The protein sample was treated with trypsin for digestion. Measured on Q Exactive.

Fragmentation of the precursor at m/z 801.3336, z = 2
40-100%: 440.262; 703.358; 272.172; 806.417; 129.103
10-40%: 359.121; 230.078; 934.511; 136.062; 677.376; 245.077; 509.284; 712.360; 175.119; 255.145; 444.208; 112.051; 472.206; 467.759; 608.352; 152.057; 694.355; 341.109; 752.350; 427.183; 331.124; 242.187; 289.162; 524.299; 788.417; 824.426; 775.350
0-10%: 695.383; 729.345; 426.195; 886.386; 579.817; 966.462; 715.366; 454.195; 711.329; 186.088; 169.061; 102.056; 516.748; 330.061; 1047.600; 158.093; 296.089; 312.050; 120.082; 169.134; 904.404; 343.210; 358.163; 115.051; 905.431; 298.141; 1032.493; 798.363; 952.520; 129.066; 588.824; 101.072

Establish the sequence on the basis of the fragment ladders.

The precursor at m/z 801.3336, charge 2+, has a neutral mass of 1600.653 Da.

The y ladder begins at 19.018 (water plus a proton) and is read from the C-terminus:
y1 175.119: +156.101 = R
y2 272.172: +97.053 = P
y3 343.210: +71.038 = A
y4 440.262: +97.052 = P
Delta (MH+ - last y): 1161.40 = a gap that this step does not resolve

Starting from a proton (1.007), the b series reads from the N-terminus:
b ion 115.051: +114.044 = tentatively N, or G + G
b ion 230.078: +115.027 = D
b ion 359.121: +129.043 = E
b ion 472.206: +113.085 = L/I
b ion 729.345: +257.139 = possibly E + K, or R + T

The complement of y 440.262 lies 433.06 from b 729.345: a gap that this step does not resolve

From these steps alone: [114.044]DEL[257.139][433.06]PAPR. Each L may be isoleucine.

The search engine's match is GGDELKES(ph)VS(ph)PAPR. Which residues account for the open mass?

GG accounts for the 114.044 gap (calc. 114.043).
KE accounts for the 257.139 gap (calc. 257.138).
S(ph)VS(ph) accounts for the 433.06 gap (calc. 433.065).
Its calculated mass is 1600.654 Da, and the precursor gives 1600.653.

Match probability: 0.99
Labelled peaks: y1 +R = 175.12, y2 +P = 272.17, y3 +A = 343.21, y4 +P = 440.26, b2 +GG = 115.05, b3 +D = 230.08, b4 +E = 359.12, b5 +L = 472.21, b7 +KE = 729.35, y1-NH3 = 158.09, y2-NH3 = 255.15, y5-H3PO4 = 509.28, y6-H3PO4 = 608.35, y7-H3PO4 = 775.35, y8-H3PO4 = 904.40, y9-H3PO4 = 1032.49, y9-H3PO4++ = 516.75, b4-H2O = 341.11, b5-H2O = 454.20, b7-H2O = 711.33, b8-H3PO4 = 798.36, a4 = 331.12, a5 = 444.21, parent-H3PO4++ = 752.35, internal LK = 242.19, internal DE = 245.08, internal DEL = 358.16, immonium E = 102.06